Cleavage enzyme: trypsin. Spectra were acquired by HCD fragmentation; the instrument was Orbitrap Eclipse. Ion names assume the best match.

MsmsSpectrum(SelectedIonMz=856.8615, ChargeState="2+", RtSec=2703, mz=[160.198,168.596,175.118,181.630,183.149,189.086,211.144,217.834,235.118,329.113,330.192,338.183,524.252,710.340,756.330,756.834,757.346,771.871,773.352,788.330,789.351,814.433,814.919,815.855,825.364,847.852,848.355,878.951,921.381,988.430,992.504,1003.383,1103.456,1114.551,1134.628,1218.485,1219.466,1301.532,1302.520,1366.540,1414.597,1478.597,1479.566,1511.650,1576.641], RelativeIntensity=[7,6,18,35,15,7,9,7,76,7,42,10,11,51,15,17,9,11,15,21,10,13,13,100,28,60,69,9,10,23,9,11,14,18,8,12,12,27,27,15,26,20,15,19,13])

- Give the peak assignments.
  {"y1 +R": 175.118, "y4 +WYW": 710.340, "y5 +D": 825.364, "y6 +Y": 988.430, "y7 +D": 1103.456, "y8 +D": 1218.485, "y10 +LM[Oxidation]": 1478.597, "y11 2+ +P": 788.330, "b2 +HP": 235.118, "b8": 1003.383, "y10-CH4SO": 1414.597, "y11-CH4SO": 1511.650, "y11-CH4SO 2+": 756.330, "b3-H2O": 330.192, "parent-H2O 2+": 847.852, "parent-NH3 2+": 848.355, "internal PL-CO": 183.149, "internal PL": 211.144, "y11-CH4SO 2+ isotope": 756.834}

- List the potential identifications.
  HPLM[Oxidation]DDYDWYWR (0.99)

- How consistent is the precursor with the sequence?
  That is an error of -0.3 ppm, since the calculated m/z is 856.8617.

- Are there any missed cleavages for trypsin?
  There are none.

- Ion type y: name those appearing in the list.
  y1, y4, y5, y6, y7, y8, y10 and y11.

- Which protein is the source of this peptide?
  Alpha-1,2 mannosyltransferase KTR1 (KTR1, P27810), residues 185 to 196.